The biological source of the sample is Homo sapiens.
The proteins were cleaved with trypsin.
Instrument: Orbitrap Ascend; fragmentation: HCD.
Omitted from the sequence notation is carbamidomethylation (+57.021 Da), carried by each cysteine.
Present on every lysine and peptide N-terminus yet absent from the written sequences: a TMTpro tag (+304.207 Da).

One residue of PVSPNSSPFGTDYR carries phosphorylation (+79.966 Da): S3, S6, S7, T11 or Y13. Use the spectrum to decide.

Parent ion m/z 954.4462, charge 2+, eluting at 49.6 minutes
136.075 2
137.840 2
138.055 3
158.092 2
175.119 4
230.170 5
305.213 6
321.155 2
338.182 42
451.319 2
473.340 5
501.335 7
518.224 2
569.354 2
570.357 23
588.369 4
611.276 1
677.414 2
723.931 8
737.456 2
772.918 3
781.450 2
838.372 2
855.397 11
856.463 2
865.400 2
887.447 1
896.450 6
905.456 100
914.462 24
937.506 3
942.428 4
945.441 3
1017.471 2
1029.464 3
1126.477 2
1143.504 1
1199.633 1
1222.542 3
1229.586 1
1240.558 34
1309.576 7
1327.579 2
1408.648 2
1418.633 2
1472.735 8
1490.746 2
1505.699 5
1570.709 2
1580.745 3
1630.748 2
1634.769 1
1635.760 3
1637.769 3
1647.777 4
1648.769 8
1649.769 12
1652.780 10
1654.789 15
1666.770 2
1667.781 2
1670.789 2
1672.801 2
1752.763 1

The site is S3, that is, PVS[+79.9663]PNSSPFGTDYR. Looking at y9 at 1029.464, y10 at 1143.504 and y11 at 1240.558, the match is with S3, not with S6. What is seen for y8 at 942.428, y9 at 1029.464 and y11 at 1240.558 fits S3 and does not fit S7. The assignment to S3 agrees with y7 at 855.397, y8 at 942.428 and y11 at 1240.558, while the assignment to T11 does not.

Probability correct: 99%
Assignments:
905.46 → parent-H3PO4++
338.18 → y2
1240.56 → y11
570.36 → b3-H3PO4
855.40 → y7
1472.74 → b12-H3PO4
501.34 → b2
1309.58 → y12-H3PO4
305.21 → whole tag
473.34 → a2
175.12 → y1
942.43 → y8
1029.46 → y9
1222.54 → y11-H2O
945.44 → parent-H2O++
781.45 → b5-H3PO4
1408.65 → y13-H3PO4
136.08 → imm(Y)
321.16 → y2-NH3
1570.71 → b12
518.22 → internal-PFGTD
838.37 → y7-NH3
1126.48 → y10-NH3
158.09 → y1-NH3
1199.63 → b9-H3PO4
611.28 → y5
1143.50 → y10